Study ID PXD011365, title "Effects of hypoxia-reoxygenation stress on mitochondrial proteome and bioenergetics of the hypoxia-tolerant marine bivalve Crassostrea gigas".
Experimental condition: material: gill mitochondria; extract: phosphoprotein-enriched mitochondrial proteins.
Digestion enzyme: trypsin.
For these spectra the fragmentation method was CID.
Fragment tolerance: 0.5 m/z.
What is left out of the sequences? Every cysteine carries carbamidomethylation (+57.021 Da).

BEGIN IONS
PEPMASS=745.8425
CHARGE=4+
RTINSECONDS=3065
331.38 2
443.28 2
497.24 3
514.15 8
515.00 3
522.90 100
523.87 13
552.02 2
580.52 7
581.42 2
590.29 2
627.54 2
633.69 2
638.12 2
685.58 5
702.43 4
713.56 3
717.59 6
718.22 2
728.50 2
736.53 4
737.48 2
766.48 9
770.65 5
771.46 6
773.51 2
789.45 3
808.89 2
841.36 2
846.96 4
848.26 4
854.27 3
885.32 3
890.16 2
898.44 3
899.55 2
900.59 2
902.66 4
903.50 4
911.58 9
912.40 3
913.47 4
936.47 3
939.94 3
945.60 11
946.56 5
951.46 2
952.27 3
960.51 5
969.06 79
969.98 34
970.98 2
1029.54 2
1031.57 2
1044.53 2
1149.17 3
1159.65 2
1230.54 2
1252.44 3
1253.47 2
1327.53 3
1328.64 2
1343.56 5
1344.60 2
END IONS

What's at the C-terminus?
Lysine, i.e. K.

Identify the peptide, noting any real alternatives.
[Acetyl]-AEAENKPTAEEDLHEDDPNYRAPAQK (prob. 0.98)

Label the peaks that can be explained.
y5-NH3 = 497.24; y9++ = 522.90; y12++ = 702.43; y20+++ = 766.48; b14++ = 789.45; b16++ = 911.58; b9-H2O = 936.47; b25+++ = 945.60; b17++ = 969.06; y10 = 1159.65; b12 = 1327.53; b12 M+1 = 1328.64

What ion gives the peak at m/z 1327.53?
Peak m/z 1327.53 -> b12: the first 12 residues (AEAENKPTAEED), charge 1+.

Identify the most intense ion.
The signal at m/z 522.90 corresponds to y9++, namely the last 9 residues (PNYRAPAQK), charge 2+.